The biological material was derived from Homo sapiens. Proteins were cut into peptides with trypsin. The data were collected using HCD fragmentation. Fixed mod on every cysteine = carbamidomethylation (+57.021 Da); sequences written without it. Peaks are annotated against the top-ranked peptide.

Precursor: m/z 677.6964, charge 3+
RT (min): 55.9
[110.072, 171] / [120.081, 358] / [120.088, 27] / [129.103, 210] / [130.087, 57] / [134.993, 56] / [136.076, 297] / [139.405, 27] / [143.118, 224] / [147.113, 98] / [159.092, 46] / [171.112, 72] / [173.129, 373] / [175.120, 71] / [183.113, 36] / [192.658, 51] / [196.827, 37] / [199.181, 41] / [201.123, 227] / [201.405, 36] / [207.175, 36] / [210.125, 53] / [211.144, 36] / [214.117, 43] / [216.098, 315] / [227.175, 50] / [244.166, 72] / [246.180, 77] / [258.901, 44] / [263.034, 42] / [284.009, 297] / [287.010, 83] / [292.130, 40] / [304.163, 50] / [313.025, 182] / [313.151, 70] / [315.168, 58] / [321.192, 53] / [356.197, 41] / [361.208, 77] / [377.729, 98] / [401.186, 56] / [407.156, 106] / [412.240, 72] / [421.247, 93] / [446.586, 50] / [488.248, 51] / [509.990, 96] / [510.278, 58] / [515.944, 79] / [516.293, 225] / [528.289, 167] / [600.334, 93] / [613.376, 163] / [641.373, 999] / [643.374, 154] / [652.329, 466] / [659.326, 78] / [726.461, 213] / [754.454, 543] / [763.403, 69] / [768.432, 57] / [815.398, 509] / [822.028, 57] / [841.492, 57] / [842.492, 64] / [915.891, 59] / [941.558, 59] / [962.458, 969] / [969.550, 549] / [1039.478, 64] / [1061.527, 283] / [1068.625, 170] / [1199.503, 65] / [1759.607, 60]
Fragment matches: 147.11 = y1, 246.18 = y2, 361.21 = y3, 652.33 = y5, 815.40 = y6, 962.46 = y7, 1061.53 = y8, 528.29 = b5, 641.37 = b6, 321.19 = b6²⁺, 754.45 = b7, 377.73 = b7²⁺, 841.49 = b8, 421.25 = b8²⁺, 969.55 = b9, 1068.63 = b10, 129.10 = y1-H2O, 130.09 = y1-NH3, 510.28 = b5-H2O, 412.24 = b8-H2O²⁺, 613.38 = a6, 726.46 = a7, 941.56 = a9, 143.12 = internal GL-CO, 171.11 = internal GL, 173.13 = internal LS-CO, 183.11 = internal LS-H2O, 199.18 = internal LI-CO, 201.12 = internal LS, 216.10 = internal SQ, 227.18 = internal LI, 292.13 = internal YQ, 315.17 = internal SQV, 407.16 = internal YQD, 120.08 = immonium F, 136.08 = immonium Y, 842.49 = b8 13C
Putative peptide: RNGLSLISQVFYYQDVK at M+1 (prob. 0.90)
Molecular formula: C93H144N24O27 | Theoretical neutral mass: 2029.0633 Da | Share of listed intensity explained: 74% | Protein match: E3 ubiquitin-protein ligase UBR1 (UBR1, Q8IWV7) | Residues: 666-682 | Species: Homo sapiens | Stretches of unproven order: R1-S5, Y13-Q14